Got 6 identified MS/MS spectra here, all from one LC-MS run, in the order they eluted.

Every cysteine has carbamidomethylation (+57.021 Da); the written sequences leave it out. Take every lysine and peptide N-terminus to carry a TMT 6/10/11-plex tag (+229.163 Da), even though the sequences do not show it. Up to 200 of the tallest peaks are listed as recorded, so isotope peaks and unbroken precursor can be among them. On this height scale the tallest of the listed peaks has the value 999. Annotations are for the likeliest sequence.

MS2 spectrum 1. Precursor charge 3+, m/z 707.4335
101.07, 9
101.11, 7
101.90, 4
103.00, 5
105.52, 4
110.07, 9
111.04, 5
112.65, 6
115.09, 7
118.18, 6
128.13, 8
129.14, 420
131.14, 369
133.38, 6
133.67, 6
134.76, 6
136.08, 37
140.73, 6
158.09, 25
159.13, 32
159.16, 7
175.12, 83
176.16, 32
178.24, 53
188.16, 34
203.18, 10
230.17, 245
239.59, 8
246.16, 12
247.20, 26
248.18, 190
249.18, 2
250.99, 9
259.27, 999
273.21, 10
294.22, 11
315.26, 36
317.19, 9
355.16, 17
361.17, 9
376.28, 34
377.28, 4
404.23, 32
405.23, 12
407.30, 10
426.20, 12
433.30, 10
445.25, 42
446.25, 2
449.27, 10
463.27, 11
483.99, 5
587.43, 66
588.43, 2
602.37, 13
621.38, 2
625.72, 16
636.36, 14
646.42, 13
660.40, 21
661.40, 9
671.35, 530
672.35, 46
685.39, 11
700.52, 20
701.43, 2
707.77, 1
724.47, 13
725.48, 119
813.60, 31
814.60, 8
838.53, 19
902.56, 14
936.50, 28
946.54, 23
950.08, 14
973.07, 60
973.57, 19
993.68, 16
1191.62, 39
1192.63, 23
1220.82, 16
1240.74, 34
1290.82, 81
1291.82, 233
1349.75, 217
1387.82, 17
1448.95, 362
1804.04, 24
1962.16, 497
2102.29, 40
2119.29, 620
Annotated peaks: y1 = 175.12 | y2 = 246.16 | y3 = 317.19 | y4 = 445.25 | y6 = 671.35 | b1 = 587.43 | b1 2+ = 294.22 | b2 = 700.52 | b3 = 813.60 | b3 2+ = 407.30 | b6 = 1448.95 | y1-NH3 = 158.09 | p-NH3 3+ = 701.43 | p = 2119.29 | int. PEQ = 355.16 | int. PEQA = 426.20 | int. YKD = 636.36 | immonium Q = 101.07 | immonium Y = 136.08 | intact tag = 230.17 | tag reporter = 128.13 | tag reporter = 129.14 | tag reporter = 131.14 | y4 isotope = 446.25 | b1 isotope = 588.43 | y6 isotope = 672.35 | b3 isotope = 814.60
Best match: KLIYKDPEQAAR at M+1
Reliability: confident, 99%
Elemental formula: C88[13C]12H166N21[15N]3O25; Bonds covered: 8 of 11; Order not fixed by the main ion series: Y4-D6, P7-E8

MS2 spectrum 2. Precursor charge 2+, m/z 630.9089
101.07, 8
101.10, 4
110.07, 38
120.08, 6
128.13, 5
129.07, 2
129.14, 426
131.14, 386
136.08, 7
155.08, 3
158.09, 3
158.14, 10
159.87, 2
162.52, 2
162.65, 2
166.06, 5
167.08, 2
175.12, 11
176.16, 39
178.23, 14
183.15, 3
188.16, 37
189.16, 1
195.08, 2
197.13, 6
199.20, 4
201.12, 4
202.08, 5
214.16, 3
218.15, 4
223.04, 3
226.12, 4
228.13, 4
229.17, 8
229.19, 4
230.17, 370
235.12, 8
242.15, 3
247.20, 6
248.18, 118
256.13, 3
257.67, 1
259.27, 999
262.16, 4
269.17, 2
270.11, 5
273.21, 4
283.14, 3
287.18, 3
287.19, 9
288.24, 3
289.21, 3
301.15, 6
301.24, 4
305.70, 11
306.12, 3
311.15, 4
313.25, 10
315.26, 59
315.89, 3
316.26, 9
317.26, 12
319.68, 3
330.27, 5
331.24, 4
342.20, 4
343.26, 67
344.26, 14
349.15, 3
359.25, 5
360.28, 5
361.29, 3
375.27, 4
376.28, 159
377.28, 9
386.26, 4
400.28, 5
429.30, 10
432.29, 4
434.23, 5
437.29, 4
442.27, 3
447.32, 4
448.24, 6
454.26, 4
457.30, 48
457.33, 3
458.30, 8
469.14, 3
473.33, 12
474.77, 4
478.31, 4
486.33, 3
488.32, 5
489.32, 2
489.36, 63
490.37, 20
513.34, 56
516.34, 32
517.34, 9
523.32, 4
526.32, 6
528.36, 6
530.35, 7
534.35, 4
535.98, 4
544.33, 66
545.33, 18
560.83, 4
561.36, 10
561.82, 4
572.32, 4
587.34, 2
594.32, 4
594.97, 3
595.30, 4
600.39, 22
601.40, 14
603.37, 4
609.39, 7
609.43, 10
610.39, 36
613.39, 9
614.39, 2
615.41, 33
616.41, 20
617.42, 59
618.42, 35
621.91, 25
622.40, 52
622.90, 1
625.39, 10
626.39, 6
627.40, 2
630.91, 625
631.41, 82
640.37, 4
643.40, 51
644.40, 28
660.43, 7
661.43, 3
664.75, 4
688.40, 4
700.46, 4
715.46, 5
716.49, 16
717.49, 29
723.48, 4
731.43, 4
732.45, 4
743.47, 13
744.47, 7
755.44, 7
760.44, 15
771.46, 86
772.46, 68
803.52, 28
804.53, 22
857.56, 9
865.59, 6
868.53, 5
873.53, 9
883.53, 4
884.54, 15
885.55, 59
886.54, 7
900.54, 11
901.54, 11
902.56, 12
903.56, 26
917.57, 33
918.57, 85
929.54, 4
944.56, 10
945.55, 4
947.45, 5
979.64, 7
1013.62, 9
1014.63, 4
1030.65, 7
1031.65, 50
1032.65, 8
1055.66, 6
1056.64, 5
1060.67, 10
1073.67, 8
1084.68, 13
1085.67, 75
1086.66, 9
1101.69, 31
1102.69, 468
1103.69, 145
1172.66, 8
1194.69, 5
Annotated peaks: y1 = 376.28 | y2 = 489.36 | y3 = 617.42 | y4 = 716.49 | y5 = 803.52 | y6 = 917.57 | b1 = 343.26 | b2 = 457.30 | b3 = 544.33 | b4 = 643.40 | b5 = 771.46 | b6 = 884.54 | y1-NH3 = 359.25 | y3-NH3 = 600.39 | y6-NH3 = 900.54 | b3-H2O = 526.32 | b4-H2O = 625.39 | a1 = 315.26 | a2 = 429.30 | a3 = 516.34 | a4 = 615.41 | a5 = 743.47 | int. NSV-H2O = 283.14 | int. NSV = 301.15 | immonium Q = 101.07 | intact tag = 230.17 | tag reporter = 128.13 | tag reporter = 129.14 | tag reporter = 131.14 | a1 isotope = 316.26 | b1 isotope = 344.26 | y1 isotope = 377.28 | b2 isotope = 458.30 | y2 isotope = 490.37 | a3 isotope = 517.34 | b3 isotope = 545.33 | y3-NH3 isotope = 601.40 | a4 isotope = 616.41 | y3 isotope = 618.42 | b4-H2O isotope = 626.39 | b4 isotope = 644.40 | y4 isotope = 717.49 | a5 isotope = 744.47 | b5 isotope = 772.46 | y5 isotope = 804.53 | b6 isotope = 885.55 | y6-NH3 isotope = 901.54 | y6 isotope = 918.57
Best match: LNSVQLK at M+1
Reliability: confident, 99%
Elemental formula: C51[13C]8H104N12[15N]2O15; Bonds covered: 6 of 6; Order not fixed by the main ion series: none

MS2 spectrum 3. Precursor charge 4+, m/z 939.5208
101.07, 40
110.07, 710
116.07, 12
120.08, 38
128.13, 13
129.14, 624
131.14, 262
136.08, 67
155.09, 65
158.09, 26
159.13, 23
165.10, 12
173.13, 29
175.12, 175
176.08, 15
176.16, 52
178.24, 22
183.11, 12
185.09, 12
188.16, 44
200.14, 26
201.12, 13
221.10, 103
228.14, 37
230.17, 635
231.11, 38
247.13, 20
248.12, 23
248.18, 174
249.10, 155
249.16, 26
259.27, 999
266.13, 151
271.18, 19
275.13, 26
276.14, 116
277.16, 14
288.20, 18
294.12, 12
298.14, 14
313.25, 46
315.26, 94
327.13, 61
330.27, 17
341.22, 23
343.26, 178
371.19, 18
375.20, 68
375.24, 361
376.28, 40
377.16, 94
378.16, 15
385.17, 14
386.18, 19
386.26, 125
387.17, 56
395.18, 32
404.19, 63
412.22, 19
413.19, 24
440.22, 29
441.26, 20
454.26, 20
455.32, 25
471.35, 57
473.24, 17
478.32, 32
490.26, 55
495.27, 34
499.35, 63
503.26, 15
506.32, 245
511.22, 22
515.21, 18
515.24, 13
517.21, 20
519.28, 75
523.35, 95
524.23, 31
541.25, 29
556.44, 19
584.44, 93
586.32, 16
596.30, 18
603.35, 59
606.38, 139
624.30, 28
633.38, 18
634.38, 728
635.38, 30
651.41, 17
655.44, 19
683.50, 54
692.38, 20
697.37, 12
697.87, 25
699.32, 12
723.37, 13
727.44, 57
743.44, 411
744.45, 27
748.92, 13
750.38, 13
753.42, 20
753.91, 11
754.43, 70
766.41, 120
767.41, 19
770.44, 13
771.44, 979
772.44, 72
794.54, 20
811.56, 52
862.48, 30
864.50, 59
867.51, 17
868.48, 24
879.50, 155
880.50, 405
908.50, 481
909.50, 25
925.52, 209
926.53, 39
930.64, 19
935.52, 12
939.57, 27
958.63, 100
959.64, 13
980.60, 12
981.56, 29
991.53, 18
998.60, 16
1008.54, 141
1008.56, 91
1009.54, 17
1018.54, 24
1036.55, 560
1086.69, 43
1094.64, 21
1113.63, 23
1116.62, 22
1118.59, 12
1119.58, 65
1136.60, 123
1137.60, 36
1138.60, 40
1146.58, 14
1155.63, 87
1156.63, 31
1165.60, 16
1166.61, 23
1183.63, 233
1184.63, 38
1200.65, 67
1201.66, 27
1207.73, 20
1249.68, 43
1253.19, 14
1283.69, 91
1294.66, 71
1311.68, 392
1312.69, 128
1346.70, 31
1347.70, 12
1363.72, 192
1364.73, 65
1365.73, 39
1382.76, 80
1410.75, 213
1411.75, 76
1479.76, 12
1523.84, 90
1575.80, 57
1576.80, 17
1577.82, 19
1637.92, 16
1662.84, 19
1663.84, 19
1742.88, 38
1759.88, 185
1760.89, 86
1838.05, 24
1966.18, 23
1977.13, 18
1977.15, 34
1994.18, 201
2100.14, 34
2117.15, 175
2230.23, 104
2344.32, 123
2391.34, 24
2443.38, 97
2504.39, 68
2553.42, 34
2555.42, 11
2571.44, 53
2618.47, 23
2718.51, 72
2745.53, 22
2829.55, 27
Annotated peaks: y1 = 175.12 | y2 = 288.20 | y3 = 375.24 | y4 = 490.26 | y5 = 603.35 | y6 = 766.41 | y7 = 879.50 | y8 = 1008.54 | y9 = 1136.60 | y10 = 1249.68 | y11 = 1363.72 | y13 = 1575.80 | y14 = 1662.84 | y15 = 1759.88 | y16 = 2117.15 | y17 = 2230.23 | b1 = 343.26 | b2 = 506.32 | b3 = 634.38 | b4 = 771.44 | b5 = 908.50 | b6 = 1036.55 | b7 = 1183.63 | b8 = 1311.68 | b9 = 1410.75 | b10 = 1523.84 | b12 = 1994.18 | b17 = 2504.39 | b19 = 2745.53 | y1-NH3 = 158.09 | y2-NH3 = 271.18 | y4-NH3 = 473.24 | y5-NH3 = 586.32 | y7-NH3 = 862.48 | y9-H2O = 1118.59 | y9-NH3 = 1119.58 | y11-NH3 = 1346.70 | y15-NH3 = 1742.88 | y20-NH3 = 2553.42 | b4-H2O = 753.42 | b6-H2O = 1018.54 | b7-H2O = 1165.60 | b8-NH3 = 1294.66 | b9-NH3 2+ = 697.37 | b10-NH3 2+ = 753.91 | b12-NH3 = 1977.15 | a1 = 315.26 | a2 = 478.32 | a3 = 606.38 | a4 = 743.44 | a5 = 880.50 | a6 = 1008.56 | a7 = 1155.63 | a8 = 1283.69 | a9 = 1382.76 | a12 = 1966.18 | int. SL-CO = 173.13 | int. SL-H2O = 183.11 | int. PS = 185.09 | int. QV-CO = 200.14 | int. SL = 201.12 | int. QV = 228.14 | int. HH-CO = 247.13 | int. LY-CO = 249.16 | int. QH = 266.13 | int. HH = 275.13 | int. QF = 276.14 | int. LY = 277.16 | int. PDN = 327.13 | int. QVI = 341.22 | int. IQE = 371.19 | int. FQV = 375.20 | int. QFQ = 404.19 | int. HQF = 413.19 | int. PDNI = 440.22 | int. KP = 455.32 | int. IK = 471.35 | int. QFQV = 503.26 | int. PSPDN = 511.22 | int. ELYL = 519.28 | int. HQFQ = 541.25 | int. IIK = 584.44 | int. PSPDNI = 624.30 | int. IKPS = 655.44 | int. VIIK = 683.50 | immonium Q = 101.07 | immonium H = 110.07 | immonium F = 120.08 | immonium Y = 136.08 | intact tag = 230.17 | tag reporter = 128.13 | tag reporter = 129.14 | tag reporter = 131.14 | b3 isotope = 635.38 | b9-NH3 2+ isotope = 697.87 | a4 isotope = 744.45 | b4-H2O isotope = 754.43 | y6 isotope = 767.41 | b4 isotope = 772.44 | b5 isotope = 909.50 | y8 isotope = 1009.54 | y9 isotope = 1137.60 | y9 2nd isotope = 1138.60 | a7 isotope = 1156.63 | b7-H2O isotope = 1166.61 | b7 isotope = 1184.63 | b8 isotope = 1312.69 | y11-NH3 isotope = 1347.70 | y11 isotope = 1364.73 | y11 2nd isotope = 1365.73 | b9 isotope = 1411.75 | y13 isotope = 1576.80 | y13 2nd isotope = 1577.82 | y14 isotope = 1663.84 | y15 isotope = 1760.89
Best match: LYQHHQFQVIIKPSPDNIQELYLDSLR at M+2
Reliability: confident, 99%
Elemental formula: C167[13C]8H272N42[15N]2O47; Bonds covered: 25 of 26; Order not fixed by the main ion series: P15-D16

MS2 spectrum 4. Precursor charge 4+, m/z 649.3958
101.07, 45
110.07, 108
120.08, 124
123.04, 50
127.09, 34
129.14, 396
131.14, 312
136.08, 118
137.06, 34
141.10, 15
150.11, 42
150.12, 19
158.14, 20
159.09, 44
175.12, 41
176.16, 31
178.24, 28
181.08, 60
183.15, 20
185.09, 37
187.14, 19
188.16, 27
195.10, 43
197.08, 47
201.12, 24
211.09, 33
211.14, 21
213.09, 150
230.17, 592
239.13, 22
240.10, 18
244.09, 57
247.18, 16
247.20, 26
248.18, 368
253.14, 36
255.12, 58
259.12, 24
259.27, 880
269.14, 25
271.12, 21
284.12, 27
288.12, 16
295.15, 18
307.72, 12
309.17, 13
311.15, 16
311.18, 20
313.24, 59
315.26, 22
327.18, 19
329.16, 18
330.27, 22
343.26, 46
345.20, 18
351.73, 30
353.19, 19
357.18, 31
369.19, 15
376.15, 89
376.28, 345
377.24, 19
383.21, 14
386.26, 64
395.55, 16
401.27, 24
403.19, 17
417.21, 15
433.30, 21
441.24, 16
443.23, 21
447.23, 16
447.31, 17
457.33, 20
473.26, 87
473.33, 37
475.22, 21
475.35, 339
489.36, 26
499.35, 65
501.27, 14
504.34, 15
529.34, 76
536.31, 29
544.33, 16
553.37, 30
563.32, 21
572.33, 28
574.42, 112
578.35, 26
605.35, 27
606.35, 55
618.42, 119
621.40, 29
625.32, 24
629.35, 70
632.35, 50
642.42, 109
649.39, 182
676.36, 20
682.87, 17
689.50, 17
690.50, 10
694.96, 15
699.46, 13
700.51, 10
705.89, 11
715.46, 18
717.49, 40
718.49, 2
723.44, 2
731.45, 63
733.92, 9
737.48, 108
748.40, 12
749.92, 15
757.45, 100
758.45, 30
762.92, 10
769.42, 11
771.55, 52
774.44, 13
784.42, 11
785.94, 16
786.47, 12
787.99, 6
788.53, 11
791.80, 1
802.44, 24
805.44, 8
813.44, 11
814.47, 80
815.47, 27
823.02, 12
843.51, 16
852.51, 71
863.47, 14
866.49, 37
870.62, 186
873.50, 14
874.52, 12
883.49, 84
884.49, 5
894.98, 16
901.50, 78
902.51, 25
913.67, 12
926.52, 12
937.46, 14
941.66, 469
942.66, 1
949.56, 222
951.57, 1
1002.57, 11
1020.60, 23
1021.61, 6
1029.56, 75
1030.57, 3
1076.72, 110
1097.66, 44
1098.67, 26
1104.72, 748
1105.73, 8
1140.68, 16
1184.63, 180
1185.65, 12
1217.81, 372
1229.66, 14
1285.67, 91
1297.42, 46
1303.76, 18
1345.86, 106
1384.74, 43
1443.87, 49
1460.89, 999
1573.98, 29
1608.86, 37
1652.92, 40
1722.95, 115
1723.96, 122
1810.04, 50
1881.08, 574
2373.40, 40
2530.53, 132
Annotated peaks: y1 = 376.28 | y2 = 475.35 | y3 = 574.42 | y4 = 737.48 | y5 = 852.51 | y6 = 949.56 | y7 = 1020.60 | y12 = 1652.92 | b2 = 700.51 | b3 = 771.55 | b4 = 870.62 | b5 = 941.66 | b6 = 1104.72 | b7 = 1217.81 | b8 = 1345.86 | b9 = 1460.89 | b10 = 1573.98 | b11 2+ = 823.02 | y2-H2O = 457.33 | b9-NH3 = 1443.87 | a5 = 913.67 | a6 = 1076.72 | int. PD-CO = 185.09 | int. PD = 213.09 | int. QD = 244.09 | int. APD = 284.12 | int. IQD = 357.18 | int. PDY = 376.15 | int. PDYV = 475.22 | immonium Q = 101.07 | immonium Y = 136.08 | intact tag = 230.17 | tag reporter = 129.14 | tag reporter = 131.14 | b5 isotope = 942.66 | y7 isotope = 1021.61 | b6 isotope = 1105.73
Best match: KIAVAYIQDIAPDYVVK at M+1
Reliability: fairly confident, 95%
Elemental formula: C114[13C]12H204N23[15N]3O31; Bonds covered: 15 of 16; Order not fixed by the main ion series: K1-I2

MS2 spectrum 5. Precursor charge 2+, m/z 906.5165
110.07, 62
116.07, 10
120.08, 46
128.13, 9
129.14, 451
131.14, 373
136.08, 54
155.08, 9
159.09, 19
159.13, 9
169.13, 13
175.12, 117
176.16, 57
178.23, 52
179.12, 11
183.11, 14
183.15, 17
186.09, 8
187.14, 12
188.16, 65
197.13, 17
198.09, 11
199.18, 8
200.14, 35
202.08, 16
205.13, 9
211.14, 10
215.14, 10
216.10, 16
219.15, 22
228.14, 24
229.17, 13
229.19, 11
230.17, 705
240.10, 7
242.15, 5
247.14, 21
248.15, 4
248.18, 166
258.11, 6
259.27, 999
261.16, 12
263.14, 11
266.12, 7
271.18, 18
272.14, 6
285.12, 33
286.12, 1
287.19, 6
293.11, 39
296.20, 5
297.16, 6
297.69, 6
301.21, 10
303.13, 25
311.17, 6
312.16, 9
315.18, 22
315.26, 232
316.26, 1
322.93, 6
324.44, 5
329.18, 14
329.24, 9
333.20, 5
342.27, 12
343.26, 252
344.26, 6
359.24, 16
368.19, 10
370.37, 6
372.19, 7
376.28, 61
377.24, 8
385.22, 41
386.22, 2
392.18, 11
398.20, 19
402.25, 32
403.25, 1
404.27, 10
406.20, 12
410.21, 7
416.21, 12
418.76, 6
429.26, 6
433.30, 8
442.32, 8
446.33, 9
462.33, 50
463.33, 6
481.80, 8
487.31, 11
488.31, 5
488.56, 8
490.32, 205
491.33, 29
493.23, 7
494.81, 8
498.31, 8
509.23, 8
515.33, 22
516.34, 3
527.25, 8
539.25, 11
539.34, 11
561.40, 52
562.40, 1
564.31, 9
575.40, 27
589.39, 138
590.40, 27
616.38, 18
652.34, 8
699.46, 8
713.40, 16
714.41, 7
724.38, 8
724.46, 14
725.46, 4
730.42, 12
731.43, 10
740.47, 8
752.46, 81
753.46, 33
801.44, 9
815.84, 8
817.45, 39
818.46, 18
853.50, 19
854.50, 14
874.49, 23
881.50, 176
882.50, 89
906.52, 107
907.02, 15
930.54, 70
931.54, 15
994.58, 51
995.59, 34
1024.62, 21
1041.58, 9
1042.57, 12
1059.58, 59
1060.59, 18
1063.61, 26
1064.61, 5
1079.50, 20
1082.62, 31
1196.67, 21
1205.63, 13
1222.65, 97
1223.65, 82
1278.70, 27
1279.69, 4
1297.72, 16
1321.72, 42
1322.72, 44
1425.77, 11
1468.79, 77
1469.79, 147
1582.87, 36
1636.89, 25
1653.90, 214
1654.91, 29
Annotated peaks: y1 = 175.12 | y3 = 402.25 | y4 = 515.33 | y5 = 616.38 | y6 = 730.42 | y7 = 817.45 | y8 = 930.54 | y9 = 1059.58 | y10 = 1222.65 | y11 = 1321.72 | y12 = 1468.79 | b1 = 343.26 | b2 = 490.32 | b3 = 589.39 | b4 = 752.46 | b5 = 881.50 | b6 = 994.58 | y2-NH3 = 271.18 | y3-NH3 = 385.22 | y4-NH3 = 498.31 | y6-NH3 = 713.40 | b7-H2O = 1063.61 | b9-H2O = 1278.70 | a1 = 315.26 | a2 = 462.33 | a3 = 561.40 | a4 = 724.46 | a5 = 853.50 | int. SNT-H2O = 285.12 | int. SNT = 303.13 | int. NTI-H2O = 311.17 | int. NTI = 329.18 | int. VYE = 392.18 | int. YEI = 406.20 | int. FVY = 410.21 | int. ISNT = 416.21 | int. YEIS = 493.23 | int. FVYE = 539.25 | immonium F = 120.08 | immonium Y = 136.08 | intact tag = 230.17 | tag reporter = 128.13 | tag reporter = 129.14 | tag reporter = 131.14 | int. SNT-H2O isotope = 286.12 | a1 isotope = 316.26 | b1 isotope = 344.26 | y3-NH3 isotope = 386.22 | y3 isotope = 403.25 | a2 isotope = 463.33 | b2 isotope = 491.33 | y4 isotope = 516.34 | a3 isotope = 562.40 | b3 isotope = 590.40 | y6-NH3 isotope = 714.41 | a4 isotope = 725.46 | y6 isotope = 731.43 | b4 isotope = 753.46 | y7 isotope = 818.46 | a5 isotope = 854.50 | b5 isotope = 882.50 | y8 isotope = 931.54 | b6 isotope = 995.59 | y9 isotope = 1060.59 | b7-H2O isotope = 1064.61 | y10 isotope = 1223.65 | b9-H2O isotope = 1279.69 | y11 isotope = 1322.72 | y12 isotope = 1469.79
Best match: IFVYEISNTINIR at M+1
Reliability: confident, 99%
Elemental formula: C81[13C]4H136N19[15N]O23; Bonds covered: 11 of 12; Order not fixed by the main ion series: N11-I12

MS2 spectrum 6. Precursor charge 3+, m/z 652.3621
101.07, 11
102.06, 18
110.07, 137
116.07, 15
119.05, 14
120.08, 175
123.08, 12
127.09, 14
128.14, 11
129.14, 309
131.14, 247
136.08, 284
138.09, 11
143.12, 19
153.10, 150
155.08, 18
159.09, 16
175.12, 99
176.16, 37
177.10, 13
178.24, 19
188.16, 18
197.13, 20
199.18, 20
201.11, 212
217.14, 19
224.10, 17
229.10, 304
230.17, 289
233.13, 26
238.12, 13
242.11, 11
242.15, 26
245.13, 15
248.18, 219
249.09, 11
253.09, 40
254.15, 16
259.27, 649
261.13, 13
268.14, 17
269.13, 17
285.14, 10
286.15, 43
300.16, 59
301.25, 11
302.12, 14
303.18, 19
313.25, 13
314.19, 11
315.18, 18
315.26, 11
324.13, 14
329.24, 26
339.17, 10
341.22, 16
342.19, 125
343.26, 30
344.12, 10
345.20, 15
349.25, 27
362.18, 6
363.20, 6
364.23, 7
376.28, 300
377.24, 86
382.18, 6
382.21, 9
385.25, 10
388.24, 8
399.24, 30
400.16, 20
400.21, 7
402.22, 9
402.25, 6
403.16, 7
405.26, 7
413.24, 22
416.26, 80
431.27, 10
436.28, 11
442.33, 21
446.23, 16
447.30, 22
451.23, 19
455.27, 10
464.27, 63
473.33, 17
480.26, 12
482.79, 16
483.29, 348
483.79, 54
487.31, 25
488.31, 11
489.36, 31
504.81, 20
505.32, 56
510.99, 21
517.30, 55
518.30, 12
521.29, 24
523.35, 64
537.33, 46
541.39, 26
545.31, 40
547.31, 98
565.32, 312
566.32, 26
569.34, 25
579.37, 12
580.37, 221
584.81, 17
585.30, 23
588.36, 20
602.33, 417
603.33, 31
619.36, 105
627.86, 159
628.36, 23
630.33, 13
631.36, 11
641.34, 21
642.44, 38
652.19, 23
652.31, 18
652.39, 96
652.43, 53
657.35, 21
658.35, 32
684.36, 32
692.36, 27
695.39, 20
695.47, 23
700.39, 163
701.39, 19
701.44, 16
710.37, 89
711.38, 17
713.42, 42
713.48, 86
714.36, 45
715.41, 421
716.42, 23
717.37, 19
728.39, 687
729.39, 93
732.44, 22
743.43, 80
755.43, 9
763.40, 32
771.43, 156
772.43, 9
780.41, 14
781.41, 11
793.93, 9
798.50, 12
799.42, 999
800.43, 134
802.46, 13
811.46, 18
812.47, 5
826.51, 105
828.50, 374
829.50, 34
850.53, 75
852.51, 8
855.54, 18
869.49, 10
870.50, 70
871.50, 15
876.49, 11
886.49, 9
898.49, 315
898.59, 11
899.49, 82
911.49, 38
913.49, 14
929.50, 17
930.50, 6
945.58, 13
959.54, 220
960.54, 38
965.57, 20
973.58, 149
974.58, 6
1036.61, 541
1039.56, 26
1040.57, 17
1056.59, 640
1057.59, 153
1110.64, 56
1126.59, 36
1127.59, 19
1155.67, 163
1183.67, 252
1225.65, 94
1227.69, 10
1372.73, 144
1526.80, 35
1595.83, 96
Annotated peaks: y1 = 175.12 | y2 = 303.18 | y3 = 416.26 | y4 = 545.31 | y5 = 602.33 | y6 = 715.41 | y7 = 828.50 | y8 = 959.54 | y9 = 1056.59 | y10 = 1155.67 | b1 = 377.24 | b2 = 464.27 | b3 = 565.32 | b4 = 728.39 | b5 = 799.42 | b6 = 898.49 | b8 = 1126.59 | y2-NH3 = 286.15 | y3-NH3 = 399.24 | y5-NH3 = 585.30 | y9-NH3 = 1039.56 | y12-NH3 = 1372.73 | b3-H2O = 547.31 | b4-H2O = 710.37 | a1 = 349.25 | a2 = 436.28 | a3 = 537.33 | a4 = 700.39 | a5 = 771.43 | a6 = 870.50 | int. VP = 197.13 | int. PM-CO = 201.11 | int. MI-CO = 217.14 | int. PM = 229.10 | int. IQ = 242.15 | int. MI = 245.13 | int. IGE = 300.16 | int. PMI = 342.19 | int. IIGE = 413.24 | int. PMII = 455.27 | int. PMIIGE = 641.34 | immonium Q = 101.07 | immonium E = 102.06 | immonium F = 120.08 | immonium Y = 136.08 | intact tag = 230.17 | tag reporter = 128.14 | tag reporter = 129.14 | tag reporter = 131.14 | b3 isotope = 566.32 | y5 isotope = 603.33 | a4 isotope = 701.39 | b4-H2O isotope = 711.38 | y6 isotope = 716.42 | b4 isotope = 729.39 | a5 isotope = 772.43 | b5 isotope = 800.43 | y7 isotope = 829.50 | a6 isotope = 871.50 | b6 isotope = 899.49 | y8 isotope = 960.54 | y9-NH3 isotope = 1040.57 | y9 isotope = 1057.59 | b8 isotope = 1127.59
Best match: FSTYAVPMIIGEIQR at M+1
Reliability: confident, 99%
Elemental formula: C87[13C]4H145N20[15N]O24S; Bonds covered: 14 of 14; Order not fixed by the main ion series: none

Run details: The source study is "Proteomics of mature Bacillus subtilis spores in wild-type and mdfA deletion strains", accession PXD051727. Sample species: Bacillus subtilis PY79. Sample details: strain: PY79; material: mature spores; extract: high pH reversed-phase peptide fraction; fraction: 7. The proteins underwent trypsin digestion. Recorded on Orbitrap Fusion.